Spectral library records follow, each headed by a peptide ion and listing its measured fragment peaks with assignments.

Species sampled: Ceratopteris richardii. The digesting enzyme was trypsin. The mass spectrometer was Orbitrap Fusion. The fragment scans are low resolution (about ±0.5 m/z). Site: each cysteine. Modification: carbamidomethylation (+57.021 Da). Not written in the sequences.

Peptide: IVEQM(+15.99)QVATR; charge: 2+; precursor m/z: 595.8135
[213.1, 9] b2
[342.2, 8] b3
[347.3, 31] y3
[355.1, 15]
[400.7, 10]
[410.3, 13]
[425.2, 19] y7 2+
[429.5, 9]
[439.9, 12]
[443.2, 9]
[453.2, 8] b4-NH3
[460.4, 34]
[470.5, 11]
[471.7, 14]
[480.9, 21]
[489.6, 34]
[490.2, 17]
[495.0, 12]
[510.5, 16]
[514.1, 15]
[515.3, 15]
[516.8, 11]
[531.0, 14]
[531.8, 9]
[537.5, 22]
[539.6, 10]
[550.2, 9]
[556.2, 12]
[558.9, 9]
[560.1, 17]
[565.6, 21]
[567.2, 11]
[569.2, 15]
[571.1, 8]
[573.1, 21]
[574.0, 46]
[575.0, 9]
[576.0, 16]
[577.0, 25]
[578.0, 100]
[579.0, 14]
[581.0, 23]
[583.0, 43]
[583.9, 65]
[584.8, 33]
[586.0, 54]
[587.0, 94] p-H2O 2+
[587.7, 18]
[614.9, 14]
[640.6, 9]
[721.4, 15] y6
[760.1, 11]
[776.3, 11]
[782.6, 10]
[786.6, 8]
[820.1, 11]
[826.3, 8]
[843.2, 11]
[844.5, 17] b7
[849.5, 19] y7
[863.4, 10]
[915.2, 13]
[978.5, 36] y8
[979.5, 10] y8 isotope
ID confidence: 99%

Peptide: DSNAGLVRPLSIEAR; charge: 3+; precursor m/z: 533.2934
[221.1, 9]
[249.1, 12]
[317.2, 4] b3
[362.1, 7]
[388.1, 18] b4
[389.1, 7] b4 isotope
[393.2, 6] y7 2+
[398.4, 8]
[407.4, 6]
[409.7, 6]
[419.1, 5]
[444.8, 5]
[455.3, 4]
[460.1, 4]
[460.9, 4]
[466.1, 10] y13 3+
[471.3, 23] y8 2+ or y4-NH3
[472.2, 4]
[479.2, 4]
[487.4, 4]
[488.5, 4]
[495.0, 5]
[506.2, 5]
[510.8, 5]
[512.5, 8] b10 2+
[513.2, 5]
[513.9, 4]
[515.1, 21]
[516.3, 6]
[518.7, 7]
[520.9, 67] y9 2+
[521.8, 22]
[522.5, 6]
[523.5, 16]
[524.2, 19]
[524.8, 13]
[527.0, 8]
[558.2, 6]
[577.5, 15] y10 2+
[580.9, 5]
[606.0, 100] y11 2+
[606.9, 12]
[609.2, 9]
[609.9, 16]
[611.0, 5]
[630.0, 5]
[639.8, 5]
[641.6, 25] y12 2+
[648.4, 8]
[653.2, 4]
[657.0, 8]
[666.0, 41]
[666.8, 13]
[668.2, 4]
[675.1, 5]
[686.5, 18]
[690.1, 6]
[698.5, 24] y13 2+
[699.5, 4]
[705.5, 7]
[747.2, 9]
[748.0, 7]
[785.4, 10] y7
[818.4, 4]
ID confidence: 99%

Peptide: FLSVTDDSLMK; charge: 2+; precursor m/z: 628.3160
[233.2, 17] a2
[261.1, 15] b2
[330.2, 4] b3-H2O
[348.2, 5] b3
[371.2, 5]
[401.3, 3]
[429.2, 12] b4-H2O
[474.3, 16]
[479.4, 3]
[489.3, 9] y9-H2O 2+
[491.4, 3]
[504.2, 28]
[504.8, 9]
[511.2, 7]
[516.8, 3]
[522.9, 3]
[524.3, 4]
[528.5, 3]
[530.4, 4]
[531.1, 3]
[531.9, 5]
[540.9, 2]
[548.4, 4] b5
[552.2, 3]
[561.8, 4]
[569.4, 3]
[570.3, 3]
[582.4, 3]
[583.2, 4]
[592.9, 8]
[593.7, 3]
[598.2, 3]
[599.0, 5]
[604.3, 5]
[605.7, 5]
[607.1, 5]
[607.9, 7]
[608.6, 5]
[609.6, 10]
[610.4, 12]
[611.4, 3]
[612.7, 8]
[614.7, 3]
[615.9, 9]
[616.6, 10]
[617.5, 6]
[618.5, 10]
[619.4, 71] p-H2O 2+
[708.3, 10] y6
[709.4, 3] y6 isotope
[717.6, 4]
[726.6, 4]
[761.3, 3]
[801.0, 3]
[809.4, 41] y7
[810.4, 12] y7 isotope
[880.7, 3]
[908.5, 16] y8
[909.5, 7] y8 isotope
[977.4, 3] y9-H2O
[995.4, 100] y9
[996.4, 35] y9 isotope
[997.3, 3]
[1108.5, 2] y10
ID confidence: 99%

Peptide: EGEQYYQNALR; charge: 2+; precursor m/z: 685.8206
[288.2, 15] y2
[298.1, 10] b3-H2O
[359.2, 16] y3
[391.2, 9]
[397.2, 10]
[426.1, 25] b4-H2O
[473.3, 41] y4
[487.2, 13]
[505.3, 12]
[528.2, 10]
[538.5, 9]
[561.4, 10]
[571.1, 16]
[572.1, 10]
[584.4, 13]
[589.3, 56] b5-H2O
[590.3, 21] b5-H2O isotope
[591.3, 10]
[601.3, 42] y5
[602.2, 29]
[611.4, 9]
[619.2, 8]
[620.6, 9]
[632.3, 11]
[634.2, 9]
[636.4, 9]
[643.6, 15]
[650.1, 9]
[651.3, 10]
[653.6, 14]
[655.4, 10]
[656.4, 10]
[659.9, 10]
[661.7, 11]
[663.5, 22]
[664.9, 23]
[666.1, 18]
[667.4, 51]
[668.3, 68]
[669.7, 21]
[673.2, 19]
[674.3, 16]
[675.9, 37]
[676.8, 58] p-H2O 2+
[677.4, 42]
[747.4, 16]
[752.2, 28] b6-H2O
[753.4, 14] b6-H2O isotope
[764.4, 100] y6
[765.4, 22] y6 isotope
[770.3, 15] b6
[794.4, 9]
[878.9, 10]
[882.2, 9]
[899.5, 18]
[910.5, 9]
[927.4, 64] y7
[928.4, 36] y7 isotope
[955.7, 18]
[995.4, 10] b8-NH3
[1055.6, 24] y8
[1065.5, 14] b9-H2O
[1066.6, 16]
[1179.6, 11] b10-NH3
ID confidence: 99%